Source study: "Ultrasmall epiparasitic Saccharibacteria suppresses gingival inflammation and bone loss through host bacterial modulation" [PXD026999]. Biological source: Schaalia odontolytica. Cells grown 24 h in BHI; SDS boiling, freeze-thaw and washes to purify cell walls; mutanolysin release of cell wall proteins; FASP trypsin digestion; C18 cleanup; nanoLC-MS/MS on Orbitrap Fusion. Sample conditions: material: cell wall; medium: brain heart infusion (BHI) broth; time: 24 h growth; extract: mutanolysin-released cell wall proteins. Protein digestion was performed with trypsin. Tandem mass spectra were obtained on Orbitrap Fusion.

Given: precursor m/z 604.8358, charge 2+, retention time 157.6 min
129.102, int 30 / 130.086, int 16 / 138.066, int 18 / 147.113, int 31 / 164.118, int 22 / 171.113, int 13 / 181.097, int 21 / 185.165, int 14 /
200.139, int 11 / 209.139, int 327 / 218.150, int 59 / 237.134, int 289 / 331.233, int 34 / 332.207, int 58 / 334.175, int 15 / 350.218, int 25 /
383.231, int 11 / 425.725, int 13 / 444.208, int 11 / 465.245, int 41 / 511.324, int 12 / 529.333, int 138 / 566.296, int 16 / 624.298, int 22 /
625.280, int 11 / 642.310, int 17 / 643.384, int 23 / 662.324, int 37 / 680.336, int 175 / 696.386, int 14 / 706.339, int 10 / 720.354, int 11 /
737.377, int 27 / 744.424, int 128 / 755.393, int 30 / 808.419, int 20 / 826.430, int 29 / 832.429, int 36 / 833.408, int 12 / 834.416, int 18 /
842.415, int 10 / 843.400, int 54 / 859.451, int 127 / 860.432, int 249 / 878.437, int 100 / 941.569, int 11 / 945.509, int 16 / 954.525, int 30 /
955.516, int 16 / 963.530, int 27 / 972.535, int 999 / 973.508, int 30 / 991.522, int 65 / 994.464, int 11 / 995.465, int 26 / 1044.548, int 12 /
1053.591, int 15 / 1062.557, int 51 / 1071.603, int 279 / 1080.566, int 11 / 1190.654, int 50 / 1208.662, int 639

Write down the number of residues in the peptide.
The peptide has 11 residues.

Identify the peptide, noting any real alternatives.
HVLDTNPTLAK
Reliability: very strong

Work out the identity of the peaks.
{"129.102": "y1-H2O", "130.086": "y1-NH3", "147.113": "y1", "200.139": "y2-H2O", "209.139": "a2", "218.150": "y2", "237.134": "b2", "331.233": "y3", "332.207": "b3-H2O", "350.218": "b3", "383.231": "internal PTLA", "444.208": "internal LDTN", "465.245": "b4", "511.324": "y5-H2O", "529.333": "y5", "566.296": "b5", "662.324": "b6-H2O", "680.336": "b6", "744.424": "y7", "859.451": "y8", "860.432": "b8-H2O", "878.437": "b8", "954.525": "y9-H2O", "955.516": "y9-NH3", "963.530": "a9", "972.535": "y9", "973.508": "b9-H2O", "991.522": "b9", "1044.548": "b10-H2O", "1053.591": "y10-H2O", "1062.557": "b10", "1071.603": "y10", "1208.662": "p"}

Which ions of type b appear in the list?
b2, b3, b4, b5, b6, b8, b9 and b10.

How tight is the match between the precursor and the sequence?
Using the theoretical m/z of 604.8353, one obtains an error of +0.8 ppm.

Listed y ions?
y1, y2, y3, y5, y7, y8, y9 and y10.

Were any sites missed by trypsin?
None.